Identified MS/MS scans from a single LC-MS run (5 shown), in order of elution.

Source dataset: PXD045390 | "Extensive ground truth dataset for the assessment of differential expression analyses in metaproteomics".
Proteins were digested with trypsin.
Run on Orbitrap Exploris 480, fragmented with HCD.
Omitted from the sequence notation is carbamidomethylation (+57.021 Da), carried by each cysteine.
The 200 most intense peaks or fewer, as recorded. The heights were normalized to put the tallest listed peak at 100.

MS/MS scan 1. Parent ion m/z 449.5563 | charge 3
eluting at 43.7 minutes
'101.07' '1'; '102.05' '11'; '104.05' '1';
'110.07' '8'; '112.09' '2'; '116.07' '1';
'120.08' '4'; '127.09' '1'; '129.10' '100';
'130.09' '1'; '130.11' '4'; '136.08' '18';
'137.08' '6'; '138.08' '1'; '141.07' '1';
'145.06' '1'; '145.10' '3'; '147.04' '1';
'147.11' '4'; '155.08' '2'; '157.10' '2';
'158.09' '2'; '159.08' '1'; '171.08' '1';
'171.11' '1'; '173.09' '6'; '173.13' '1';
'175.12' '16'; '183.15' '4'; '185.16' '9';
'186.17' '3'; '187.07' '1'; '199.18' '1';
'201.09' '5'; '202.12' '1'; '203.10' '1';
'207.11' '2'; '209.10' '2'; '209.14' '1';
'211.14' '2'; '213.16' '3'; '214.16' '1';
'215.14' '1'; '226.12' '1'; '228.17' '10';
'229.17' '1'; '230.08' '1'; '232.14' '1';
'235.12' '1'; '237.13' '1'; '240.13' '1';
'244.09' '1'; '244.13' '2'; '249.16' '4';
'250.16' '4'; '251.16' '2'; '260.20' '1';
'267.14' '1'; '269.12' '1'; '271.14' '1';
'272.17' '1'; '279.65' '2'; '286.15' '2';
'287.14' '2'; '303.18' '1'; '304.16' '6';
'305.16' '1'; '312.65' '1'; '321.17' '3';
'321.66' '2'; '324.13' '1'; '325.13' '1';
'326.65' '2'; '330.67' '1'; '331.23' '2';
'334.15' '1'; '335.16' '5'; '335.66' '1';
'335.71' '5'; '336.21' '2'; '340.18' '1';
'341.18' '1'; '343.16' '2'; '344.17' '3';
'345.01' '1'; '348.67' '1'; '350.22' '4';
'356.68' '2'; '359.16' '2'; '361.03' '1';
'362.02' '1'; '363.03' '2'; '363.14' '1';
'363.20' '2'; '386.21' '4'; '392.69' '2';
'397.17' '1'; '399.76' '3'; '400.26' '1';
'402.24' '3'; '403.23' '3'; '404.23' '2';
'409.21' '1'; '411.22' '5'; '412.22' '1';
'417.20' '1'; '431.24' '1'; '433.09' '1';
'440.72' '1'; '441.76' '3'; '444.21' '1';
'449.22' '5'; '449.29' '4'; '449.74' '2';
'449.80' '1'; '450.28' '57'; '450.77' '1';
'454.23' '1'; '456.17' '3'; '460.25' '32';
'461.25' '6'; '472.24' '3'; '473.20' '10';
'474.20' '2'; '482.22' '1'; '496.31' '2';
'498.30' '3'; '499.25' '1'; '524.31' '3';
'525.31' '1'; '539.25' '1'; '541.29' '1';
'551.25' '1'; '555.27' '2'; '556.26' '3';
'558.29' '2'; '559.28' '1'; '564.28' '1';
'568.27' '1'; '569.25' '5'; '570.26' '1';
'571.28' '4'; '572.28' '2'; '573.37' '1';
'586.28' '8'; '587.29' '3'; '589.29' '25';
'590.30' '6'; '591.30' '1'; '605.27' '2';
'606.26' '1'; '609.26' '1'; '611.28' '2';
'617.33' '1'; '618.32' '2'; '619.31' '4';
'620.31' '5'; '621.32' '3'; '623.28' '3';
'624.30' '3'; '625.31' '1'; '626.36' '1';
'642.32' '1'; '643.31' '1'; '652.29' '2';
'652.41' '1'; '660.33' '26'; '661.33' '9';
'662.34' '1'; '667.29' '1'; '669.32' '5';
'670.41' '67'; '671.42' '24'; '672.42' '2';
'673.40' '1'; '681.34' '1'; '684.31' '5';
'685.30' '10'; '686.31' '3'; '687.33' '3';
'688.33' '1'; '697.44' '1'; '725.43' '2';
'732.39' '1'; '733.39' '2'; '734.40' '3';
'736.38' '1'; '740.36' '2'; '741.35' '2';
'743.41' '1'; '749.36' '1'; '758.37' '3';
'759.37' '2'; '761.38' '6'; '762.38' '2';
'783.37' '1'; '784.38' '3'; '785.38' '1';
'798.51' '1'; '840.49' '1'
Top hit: DKDNLTAEGVER
Assignment confidence: 98%
Intensity explained: 29%
Cleavages seen: 10 of 11
Measured neutral mass: 1345.647 Da
Peak assignments:
y(1) +R	175.12
y(2) +E	304.16
y(3) +V	403.23
y(3)^2	202.12
y(4) +G	460.25
y(5) +E	589.29
y(6) +A	660.33
y(6)^2	330.67
y(7) +T	761.38
b(2) +DK	244.13
b(3) +D	359.16
b(4) +N	473.20
b(5) +L	586.28
b(6) +T	687.33
b(6)^2	344.17
b(7) +A	758.37
y(1)-17	158.09
y(2)-17	287.14
y(5)-18	571.28
y(6)-18	642.32
y(6)-17	643.31
y(6)-18^2	321.66
b(2)-18	226.12
b(3)-18^2	171.08
b(4)-17	456.17
b(5)-17	569.25
b(6)-18	669.32
b(6)-18^2	335.16
b(7)-18	740.36
a(5)	558.29
int(DNL)	343.16
E immonium	102.05
R-17 immonium	112.09
y(2) iso1	305.16
y(3) iso1	404.23
y(4) iso1	461.25
b(4) iso1	474.20
b(5)-17 iso1	570.26
y(5)-18 iso1	572.28
b(5) iso1	587.29
y(5) iso1	590.30
y(5) iso2	591.30
y(6) iso1	661.33
b(7) iso1	759.37
y(7) iso1	762.38

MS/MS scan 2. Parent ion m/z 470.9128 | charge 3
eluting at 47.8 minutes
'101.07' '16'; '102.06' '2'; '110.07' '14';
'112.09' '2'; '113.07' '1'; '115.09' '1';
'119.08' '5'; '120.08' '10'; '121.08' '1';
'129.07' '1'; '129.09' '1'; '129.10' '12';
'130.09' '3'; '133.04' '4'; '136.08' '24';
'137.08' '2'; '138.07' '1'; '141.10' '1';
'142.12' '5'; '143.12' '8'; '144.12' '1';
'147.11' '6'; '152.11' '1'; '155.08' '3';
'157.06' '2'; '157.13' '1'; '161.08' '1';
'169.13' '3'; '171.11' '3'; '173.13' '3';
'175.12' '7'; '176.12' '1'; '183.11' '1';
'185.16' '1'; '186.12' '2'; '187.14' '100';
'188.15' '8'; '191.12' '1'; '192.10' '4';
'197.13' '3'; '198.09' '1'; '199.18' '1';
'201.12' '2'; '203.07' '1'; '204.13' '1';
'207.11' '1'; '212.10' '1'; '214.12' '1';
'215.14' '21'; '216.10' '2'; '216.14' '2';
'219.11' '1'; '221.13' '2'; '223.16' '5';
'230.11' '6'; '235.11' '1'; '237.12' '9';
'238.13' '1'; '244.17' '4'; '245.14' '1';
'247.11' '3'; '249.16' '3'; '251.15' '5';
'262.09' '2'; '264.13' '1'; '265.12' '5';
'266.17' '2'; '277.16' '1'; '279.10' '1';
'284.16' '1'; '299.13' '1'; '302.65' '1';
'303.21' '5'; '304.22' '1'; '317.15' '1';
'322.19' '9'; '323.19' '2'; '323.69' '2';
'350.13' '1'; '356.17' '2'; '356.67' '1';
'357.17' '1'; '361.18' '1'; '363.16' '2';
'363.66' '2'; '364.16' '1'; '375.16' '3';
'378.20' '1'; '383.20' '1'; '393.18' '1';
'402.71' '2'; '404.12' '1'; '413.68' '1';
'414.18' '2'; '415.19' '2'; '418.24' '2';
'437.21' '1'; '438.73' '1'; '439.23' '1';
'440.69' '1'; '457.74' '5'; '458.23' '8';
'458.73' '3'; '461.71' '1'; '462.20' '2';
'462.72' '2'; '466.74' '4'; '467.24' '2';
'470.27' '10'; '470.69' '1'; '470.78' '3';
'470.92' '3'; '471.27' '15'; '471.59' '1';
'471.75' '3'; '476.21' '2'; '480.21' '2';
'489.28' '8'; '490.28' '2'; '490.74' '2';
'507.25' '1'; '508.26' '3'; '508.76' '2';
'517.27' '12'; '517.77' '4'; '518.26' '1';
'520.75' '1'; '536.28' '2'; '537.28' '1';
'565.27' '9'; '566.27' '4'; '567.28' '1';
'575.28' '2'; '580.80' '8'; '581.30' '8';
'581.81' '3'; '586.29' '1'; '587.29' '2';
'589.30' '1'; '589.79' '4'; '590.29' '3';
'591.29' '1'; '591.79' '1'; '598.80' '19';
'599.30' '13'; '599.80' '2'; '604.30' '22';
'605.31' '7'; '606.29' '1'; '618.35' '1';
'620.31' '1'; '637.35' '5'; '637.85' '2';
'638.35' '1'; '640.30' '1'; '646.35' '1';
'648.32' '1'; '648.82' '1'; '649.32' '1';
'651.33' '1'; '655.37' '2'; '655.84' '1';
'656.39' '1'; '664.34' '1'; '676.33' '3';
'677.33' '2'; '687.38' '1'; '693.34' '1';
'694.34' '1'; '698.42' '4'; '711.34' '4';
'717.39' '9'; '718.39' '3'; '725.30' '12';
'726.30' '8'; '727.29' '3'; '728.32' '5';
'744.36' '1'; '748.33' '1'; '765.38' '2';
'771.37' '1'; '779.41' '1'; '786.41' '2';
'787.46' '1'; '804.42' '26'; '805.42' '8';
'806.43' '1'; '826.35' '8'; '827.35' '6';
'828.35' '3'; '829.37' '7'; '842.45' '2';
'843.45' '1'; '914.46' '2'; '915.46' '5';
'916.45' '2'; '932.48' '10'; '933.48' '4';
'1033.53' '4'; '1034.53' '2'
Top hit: TLYTQSIDADRK
Assignment confidence: 99%
Intensity explained: 60%
Cleavages seen: 10 of 11
Measured neutral mass: 1409.717 Da
Peak assignments:
y(1) +K	147.11
y(2) +R	303.21
y(2)^2	152.11
y(3) +D	418.24
y(4) +A	489.28
y(4)^2	245.14
y(5) +D	604.30
y(5)^2	302.65
y(6) +I	717.39
y(7) +S	804.42
y(7)^2	402.71
y(8) +Q	932.48
y(8)^2	466.74
y(9) +T	1033.53
y(9)^2	517.27
y(10)^2 +Y	598.80
b(2) +TL	215.14
b(3) +Y	378.20
b(6) +TQS	694.34
y(1)-18	129.10
y(1)-17	130.09
y(4)-18	471.27
y(5)-18	586.29
y(7)-18	786.41
y(8)-18	914.46
y(8)-17	915.46
y(8)-18^2	457.74
y(8)-17^2	458.23
y(9)-18^2	508.26
y(10)-18^2	589.79
b(2)-18	197.13
b(5)-18	589.30
b(6)-18	676.33
a(2)	187.14
int(SI-28)	173.13
int(SI-18)	183.11
int(QS-18)	198.09
int(SI)	201.12
int(TQ-18)	212.10
int(QS)	216.10
int(TQ)	230.11
int(YT-28)	237.12
int(YT-18)	247.11
int(LY-28)	249.16
int(YT)	265.12
int(LY)	277.16
int(TQS-18)	299.13
int(TQS)	317.15
int(YTQ-18)	375.16
int(YTQ)	393.18
int(YTQS)	480.21
Q immonium	101.07
R-17 immonium	112.09
Y immonium	136.08
Y immonium iso1	137.08
a(2) iso1	188.15
b(2) iso1	216.14
int(YT-28) iso1	238.13
y(2) iso1	304.22
y(8)-17^2 iso1	458.73
y(8)^2 iso1	467.24
y(9)-18^2 iso1	508.76
y(9)^2 iso1	517.77
y(10)-18^2 iso1	590.29
y(10)^2 iso1	599.30
y(10)^2 iso2	599.80
y(5) iso1	605.31
b(6)-18 iso1	677.33
y(6) iso1	718.39
y(7) iso1	805.42
y(7) iso2	806.43
y(8) iso1	933.48
y(9) iso1	1034.53
Looks chimeric with: ITCGADFR (2+), giving y(1) 175.12, y(2) 322.19, y(3) 437.21, y(5) 565.27, y(6) 725.30, y(7) 826.35

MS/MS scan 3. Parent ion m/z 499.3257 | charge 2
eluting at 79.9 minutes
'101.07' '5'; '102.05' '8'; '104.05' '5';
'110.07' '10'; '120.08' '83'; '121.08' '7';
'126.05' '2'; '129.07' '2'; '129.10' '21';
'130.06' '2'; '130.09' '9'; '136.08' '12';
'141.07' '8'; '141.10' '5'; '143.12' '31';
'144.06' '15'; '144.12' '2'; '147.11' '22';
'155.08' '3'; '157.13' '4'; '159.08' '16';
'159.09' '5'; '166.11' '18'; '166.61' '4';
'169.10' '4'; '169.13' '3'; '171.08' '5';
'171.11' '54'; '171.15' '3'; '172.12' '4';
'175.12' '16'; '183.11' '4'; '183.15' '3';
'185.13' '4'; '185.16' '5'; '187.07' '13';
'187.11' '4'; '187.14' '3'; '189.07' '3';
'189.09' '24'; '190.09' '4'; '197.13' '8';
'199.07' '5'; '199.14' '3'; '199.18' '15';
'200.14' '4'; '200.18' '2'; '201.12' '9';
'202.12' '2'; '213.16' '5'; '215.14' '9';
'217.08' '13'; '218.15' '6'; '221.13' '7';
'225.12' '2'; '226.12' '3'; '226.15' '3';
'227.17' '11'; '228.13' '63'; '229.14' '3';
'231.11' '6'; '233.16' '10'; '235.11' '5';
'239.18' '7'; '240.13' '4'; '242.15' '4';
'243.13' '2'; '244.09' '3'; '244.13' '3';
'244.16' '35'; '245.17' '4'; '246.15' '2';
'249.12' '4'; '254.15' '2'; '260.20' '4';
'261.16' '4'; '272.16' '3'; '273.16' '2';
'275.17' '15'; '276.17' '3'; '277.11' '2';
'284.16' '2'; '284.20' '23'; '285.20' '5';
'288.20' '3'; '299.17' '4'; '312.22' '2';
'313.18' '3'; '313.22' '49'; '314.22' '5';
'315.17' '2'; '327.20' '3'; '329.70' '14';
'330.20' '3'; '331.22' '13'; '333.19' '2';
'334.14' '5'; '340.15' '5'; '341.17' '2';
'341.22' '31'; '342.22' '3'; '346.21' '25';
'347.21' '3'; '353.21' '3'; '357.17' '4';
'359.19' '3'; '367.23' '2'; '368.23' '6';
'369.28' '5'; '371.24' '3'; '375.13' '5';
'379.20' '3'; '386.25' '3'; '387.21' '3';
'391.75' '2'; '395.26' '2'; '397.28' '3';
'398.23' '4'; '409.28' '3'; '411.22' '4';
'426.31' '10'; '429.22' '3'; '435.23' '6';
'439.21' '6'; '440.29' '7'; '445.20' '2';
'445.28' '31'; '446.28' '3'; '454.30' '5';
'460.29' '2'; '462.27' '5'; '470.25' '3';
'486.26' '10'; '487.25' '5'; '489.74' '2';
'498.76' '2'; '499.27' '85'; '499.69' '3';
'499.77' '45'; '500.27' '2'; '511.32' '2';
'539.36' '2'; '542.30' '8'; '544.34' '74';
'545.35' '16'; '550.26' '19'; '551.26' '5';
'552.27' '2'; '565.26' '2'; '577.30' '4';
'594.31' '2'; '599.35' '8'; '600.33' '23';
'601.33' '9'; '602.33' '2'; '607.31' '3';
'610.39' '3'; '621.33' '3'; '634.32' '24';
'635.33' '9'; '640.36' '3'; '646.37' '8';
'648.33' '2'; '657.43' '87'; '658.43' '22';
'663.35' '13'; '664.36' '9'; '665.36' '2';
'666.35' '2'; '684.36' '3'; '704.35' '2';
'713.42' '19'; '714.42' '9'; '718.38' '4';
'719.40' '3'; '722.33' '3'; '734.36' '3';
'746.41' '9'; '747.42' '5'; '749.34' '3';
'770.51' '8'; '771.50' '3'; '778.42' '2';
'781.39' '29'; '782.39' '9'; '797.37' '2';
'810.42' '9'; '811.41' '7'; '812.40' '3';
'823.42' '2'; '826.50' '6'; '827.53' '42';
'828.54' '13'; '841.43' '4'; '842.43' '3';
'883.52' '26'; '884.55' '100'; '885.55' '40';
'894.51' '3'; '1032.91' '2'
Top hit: LGGLIVVAGAK
Assignment confidence: 99%
Intensity explained: 43%
Cleavages seen: 10 of 10
Measured neutral mass: 996.637 Da
Peak assignments:
y(1) +K	147.11
y(2) +A	218.15
y(3) +G	275.17
y(4) +A	346.21
y(5) +V	445.28
y(6) +V	544.34
y(7) +I	657.43
y(8) +L	770.51
y(9) +G	827.53
y(10) +G	884.55
b(2) +LG	171.11
b(3) +G	228.13
b(4) +L	341.22
b(5) +I	454.30
y(1)-18	129.10
y(1)-17	130.09
y(2)-17	201.12
a(2)	143.12
a(3)	200.14
a(4)	313.22
int(AG-28)	101.07
int(AG)	129.07
int(VV-28)	171.15
int(IV-28)	185.16
int(VV)	199.14
int(LI-28)	199.18
int(IV)	213.16
int(LI)	227.17
int(VAGA)	299.17
int(IVV)	312.22
int(VVAG)	327.20
a(2) iso1	144.12
b(2) iso1	172.12
int(LI-28) iso1	200.18
y(2)-17 iso1	202.12
b(3) iso1	229.14
y(3) iso1	276.17
a(4) iso1	314.22
y(4) iso1	347.21
y(5) iso1	446.28
y(6) iso1	545.35
y(7) iso1	658.43
y(10) iso1	885.55
Looks chimeric with: IGLILQDPK (2+), giving y(2) 244.16, b(3) 284.20, y(3) 359.19, b(4) 397.28, y(5) 600.33, y(6) 713.42, y(7) 826.50, y(8) 883.52

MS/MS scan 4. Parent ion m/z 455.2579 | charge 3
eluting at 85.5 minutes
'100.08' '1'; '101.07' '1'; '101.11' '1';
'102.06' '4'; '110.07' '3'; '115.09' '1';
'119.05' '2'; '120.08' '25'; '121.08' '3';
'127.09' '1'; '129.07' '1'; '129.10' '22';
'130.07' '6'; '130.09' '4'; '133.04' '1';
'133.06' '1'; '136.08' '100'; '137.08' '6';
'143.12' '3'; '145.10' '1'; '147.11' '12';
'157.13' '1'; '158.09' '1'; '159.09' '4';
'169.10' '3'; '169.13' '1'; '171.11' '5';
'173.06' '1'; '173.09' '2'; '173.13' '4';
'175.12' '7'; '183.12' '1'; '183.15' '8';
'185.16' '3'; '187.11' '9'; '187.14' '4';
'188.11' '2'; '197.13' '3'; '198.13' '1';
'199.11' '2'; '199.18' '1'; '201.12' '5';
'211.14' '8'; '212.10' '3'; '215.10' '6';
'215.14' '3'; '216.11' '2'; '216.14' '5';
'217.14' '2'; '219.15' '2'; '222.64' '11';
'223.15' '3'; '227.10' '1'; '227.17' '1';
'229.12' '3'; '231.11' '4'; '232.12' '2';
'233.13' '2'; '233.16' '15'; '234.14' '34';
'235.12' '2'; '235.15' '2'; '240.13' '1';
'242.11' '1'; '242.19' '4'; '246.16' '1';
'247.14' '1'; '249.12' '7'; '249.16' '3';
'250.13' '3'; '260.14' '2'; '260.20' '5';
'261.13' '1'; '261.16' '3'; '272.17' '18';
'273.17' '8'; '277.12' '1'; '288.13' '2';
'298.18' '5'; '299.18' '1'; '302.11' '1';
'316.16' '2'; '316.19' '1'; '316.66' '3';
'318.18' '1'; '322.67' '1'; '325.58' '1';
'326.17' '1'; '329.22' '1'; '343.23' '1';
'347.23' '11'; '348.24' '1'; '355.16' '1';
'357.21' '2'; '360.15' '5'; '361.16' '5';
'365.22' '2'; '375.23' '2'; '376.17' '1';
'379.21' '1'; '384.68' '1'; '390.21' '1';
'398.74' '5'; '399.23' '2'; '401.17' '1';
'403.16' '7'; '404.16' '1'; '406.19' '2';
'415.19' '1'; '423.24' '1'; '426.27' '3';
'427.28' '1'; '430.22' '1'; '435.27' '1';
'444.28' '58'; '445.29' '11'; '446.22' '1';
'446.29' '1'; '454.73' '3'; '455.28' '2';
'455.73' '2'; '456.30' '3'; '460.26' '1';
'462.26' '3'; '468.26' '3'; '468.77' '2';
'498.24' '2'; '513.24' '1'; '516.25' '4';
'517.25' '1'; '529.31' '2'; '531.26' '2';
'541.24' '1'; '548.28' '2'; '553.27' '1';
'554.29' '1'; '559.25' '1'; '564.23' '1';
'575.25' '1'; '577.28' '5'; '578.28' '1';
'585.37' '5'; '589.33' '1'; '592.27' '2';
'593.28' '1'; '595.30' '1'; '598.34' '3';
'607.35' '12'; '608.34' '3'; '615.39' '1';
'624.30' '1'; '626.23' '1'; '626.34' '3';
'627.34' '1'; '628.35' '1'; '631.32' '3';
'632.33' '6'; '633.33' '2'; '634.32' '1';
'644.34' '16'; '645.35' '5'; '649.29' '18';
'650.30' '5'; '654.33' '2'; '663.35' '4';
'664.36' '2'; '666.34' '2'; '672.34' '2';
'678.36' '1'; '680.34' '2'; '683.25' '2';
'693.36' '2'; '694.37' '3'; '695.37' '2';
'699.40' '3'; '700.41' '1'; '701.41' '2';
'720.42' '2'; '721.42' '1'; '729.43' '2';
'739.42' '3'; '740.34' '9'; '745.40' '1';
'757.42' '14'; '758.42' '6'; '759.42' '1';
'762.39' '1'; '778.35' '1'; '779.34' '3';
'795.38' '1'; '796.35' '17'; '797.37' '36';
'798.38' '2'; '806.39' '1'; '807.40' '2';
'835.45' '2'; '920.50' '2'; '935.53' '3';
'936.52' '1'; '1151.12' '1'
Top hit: LKTWDLYPLSK
Assignment confidence: 99%
Intensity explained: 50%
Cleavages seen: 9 of 10
Measured neutral mass: 1362.752 Da
Peak assignments:
y(1) +K	147.11
y(2) +S	234.14
y(3) +L	347.23
y(4) +P	444.28
y(4)^2	222.64
y(5) +Y	607.35
y(6) +L	720.42
y(7) +D	835.45
b(2) +LK	242.19
b(3) +T	343.23
b(4) +W	529.31
b(5) +D	644.34
b(5)^2	322.67
b(6) +L	757.42
b(6)^2	379.21
b(7) +Y	920.50
y(1)-18	129.10
y(1)-17	130.09
y(2)-18	216.14
y(3)-18	329.22
y(4)-18	426.27
y(5)-18	589.33
b(5)-18	626.34
b(6)-18	739.42
a(6)	729.43
int(LS-28)	173.13
int(PL-28)	183.15
int(LS)	201.12
int(PL)	211.14
int(DL)	229.12
int(TW-28)	260.14
int(TW)	288.13
int(PLS)	298.18
int(WD)	302.11
int(TWD)	403.16
int(TWDL)	516.25
int(KTWD)	531.26
K immonium	101.11
Y immonium	136.08
W immonium	159.09
Y immonium iso1	137.08
y(2)-18 iso1	217.14
y(4)^2 iso1	223.15
y(2) iso1	235.15
int(PLS) iso1	299.18
y(3) iso1	348.24
int(TWD) iso1	404.16
y(4)-18 iso1	427.28
y(4) iso1	445.29
y(4) iso2	446.29
int(TWDL) iso1	517.25
y(5) iso1	608.34
b(5)-18 iso1	627.34
b(5) iso1	645.35
y(6) iso1	721.42
b(6) iso1	758.42

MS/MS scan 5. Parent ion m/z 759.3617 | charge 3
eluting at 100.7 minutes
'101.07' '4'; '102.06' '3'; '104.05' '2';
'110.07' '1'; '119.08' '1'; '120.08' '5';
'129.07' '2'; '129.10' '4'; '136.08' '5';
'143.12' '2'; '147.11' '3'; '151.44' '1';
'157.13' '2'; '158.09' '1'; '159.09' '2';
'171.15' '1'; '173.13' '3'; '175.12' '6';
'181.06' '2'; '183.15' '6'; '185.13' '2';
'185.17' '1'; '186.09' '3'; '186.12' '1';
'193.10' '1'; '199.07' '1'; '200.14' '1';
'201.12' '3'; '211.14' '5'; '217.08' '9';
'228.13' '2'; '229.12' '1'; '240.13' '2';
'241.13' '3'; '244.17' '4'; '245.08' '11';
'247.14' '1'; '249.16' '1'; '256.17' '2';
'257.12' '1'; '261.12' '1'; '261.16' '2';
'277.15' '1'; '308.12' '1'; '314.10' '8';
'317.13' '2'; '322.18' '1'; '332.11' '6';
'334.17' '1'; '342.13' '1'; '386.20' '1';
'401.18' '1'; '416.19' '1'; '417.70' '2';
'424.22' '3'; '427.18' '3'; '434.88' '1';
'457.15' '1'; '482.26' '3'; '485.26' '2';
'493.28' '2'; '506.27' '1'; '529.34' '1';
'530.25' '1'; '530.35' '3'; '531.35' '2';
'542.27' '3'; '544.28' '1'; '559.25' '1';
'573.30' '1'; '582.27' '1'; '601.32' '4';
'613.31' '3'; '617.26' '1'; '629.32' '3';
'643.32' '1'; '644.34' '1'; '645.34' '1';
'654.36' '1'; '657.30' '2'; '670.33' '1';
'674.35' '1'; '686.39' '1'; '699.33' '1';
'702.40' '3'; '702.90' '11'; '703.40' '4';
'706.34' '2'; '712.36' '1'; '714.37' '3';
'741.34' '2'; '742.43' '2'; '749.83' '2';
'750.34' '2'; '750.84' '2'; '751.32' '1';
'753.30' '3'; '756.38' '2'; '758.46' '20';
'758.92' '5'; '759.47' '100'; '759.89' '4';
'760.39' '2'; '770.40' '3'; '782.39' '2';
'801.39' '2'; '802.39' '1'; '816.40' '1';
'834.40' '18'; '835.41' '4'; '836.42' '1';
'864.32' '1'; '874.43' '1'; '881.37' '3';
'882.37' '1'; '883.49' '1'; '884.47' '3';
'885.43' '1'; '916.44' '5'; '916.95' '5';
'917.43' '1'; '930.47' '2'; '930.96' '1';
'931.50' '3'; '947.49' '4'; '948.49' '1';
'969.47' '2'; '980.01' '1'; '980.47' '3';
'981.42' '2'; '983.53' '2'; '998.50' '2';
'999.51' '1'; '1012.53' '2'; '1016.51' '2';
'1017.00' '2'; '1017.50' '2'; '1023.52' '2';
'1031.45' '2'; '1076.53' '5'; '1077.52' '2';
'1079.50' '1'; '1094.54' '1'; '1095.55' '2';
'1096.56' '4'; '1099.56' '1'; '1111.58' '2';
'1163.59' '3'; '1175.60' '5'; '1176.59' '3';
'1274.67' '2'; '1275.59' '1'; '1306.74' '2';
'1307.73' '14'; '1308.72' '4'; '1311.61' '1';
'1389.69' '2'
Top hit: DESLGAQWDVVEIPEDM[Oxidation]KAK
Assignment confidence: 99%
Intensity explained: 24%
Cleavages seen: 10 of 19
Measured neutral mass: 2275.063 Da
Peak assignments:
y(1) +K	147.11
y(4) +M[Oxidation]KA	493.28
y(4)^2	247.14
y(7) +PED	834.40
y(7)^2	417.70
y(8) +I	947.49
y(9) +E	1076.53
y(10) +V	1175.60
y(11) +V	1274.67
y(12) +D	1389.69
y(18)^2	1016.51
b(2) +DE	245.08
b(3) +S	332.11
y(1)-18	129.10
y(2)-18	200.14
y(2)-17	201.12
y(7)-64	770.40
y(7)-18	816.40
y(8)-64	883.49
y(9)-64	1012.53
y(11)-17^2	629.32
b(3)-18	314.10
b(4)-18	427.18
a(2)	217.08
int(GAQ)	257.12
int(PED)	342.13
int(WDV)	401.18
int(PEDM[Oxidation]K)	617.26
Q immonium	101.07
E immonium	102.06
M immonium	104.05
W immonium	159.09
y(7) iso1	835.41
y(9) iso1	1077.52
y(10) iso1	1176.59
Looks chimeric with: ASVQYLDPEDEDDSTAGYFR (3+), giving y(1) 175.12, b(4) 386.20, y(4) 542.27, y(5) 613.31, y(7) 801.39, b(8) 874.43, y(9) 1031.45